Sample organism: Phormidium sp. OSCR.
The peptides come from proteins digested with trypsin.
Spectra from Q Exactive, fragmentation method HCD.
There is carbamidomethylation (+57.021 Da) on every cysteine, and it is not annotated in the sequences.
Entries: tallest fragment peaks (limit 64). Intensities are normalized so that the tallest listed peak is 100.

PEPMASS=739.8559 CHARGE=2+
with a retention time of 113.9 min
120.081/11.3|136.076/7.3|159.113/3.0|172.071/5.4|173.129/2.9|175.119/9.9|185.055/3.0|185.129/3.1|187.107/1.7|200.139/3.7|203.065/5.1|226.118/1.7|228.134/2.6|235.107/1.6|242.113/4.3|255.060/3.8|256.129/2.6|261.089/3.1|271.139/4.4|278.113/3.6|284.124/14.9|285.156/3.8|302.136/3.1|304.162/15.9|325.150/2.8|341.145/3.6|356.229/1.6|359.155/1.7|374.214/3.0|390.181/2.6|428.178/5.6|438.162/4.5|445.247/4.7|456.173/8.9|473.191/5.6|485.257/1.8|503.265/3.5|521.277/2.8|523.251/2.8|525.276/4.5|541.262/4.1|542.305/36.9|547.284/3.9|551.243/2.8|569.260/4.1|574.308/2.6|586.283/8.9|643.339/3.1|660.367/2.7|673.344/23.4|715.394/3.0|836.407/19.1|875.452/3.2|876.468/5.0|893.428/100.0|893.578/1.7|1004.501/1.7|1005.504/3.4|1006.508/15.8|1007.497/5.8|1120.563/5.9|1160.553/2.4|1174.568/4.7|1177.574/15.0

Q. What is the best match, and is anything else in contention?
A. DSVGNIGFM(ox)PAQAR - 0.99

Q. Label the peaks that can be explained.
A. 120.081 is immonium F, 159.113 is internal-SV-CO, 172.071 is internal-GN, 175.119 is y1+, 185.055 is b2-H2O+, 187.107 is internal-SV, 200.139 is internal-NI-CO, 203.065 is b2+, 228.134 is internal-NI, 271.139 is internal-VGN, 284.124 is b3-H2O+, 285.156 is internal-GNI, 302.136 is b3+, 341.145 is b4-H2O+, 359.155 is b4+, 374.214 is y3+, 445.247 is y4+, 456.173 is b5-NH3+, 473.191 is b5+, 525.276 is y5-NH3+, 542.305 is y5+, 569.260 is b6-NH3+, 586.283 is b6+, 673.344 is y13-H2O++, 836.407 is y7+, 893.428 is y8+, 1006.508 is y9+, 1120.563 is y10+, 1160.553 is y11-NH3+, 1177.574 is y11+

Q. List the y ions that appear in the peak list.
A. y1, y3, y4, y5, y7, y8, y9, y10 and y11.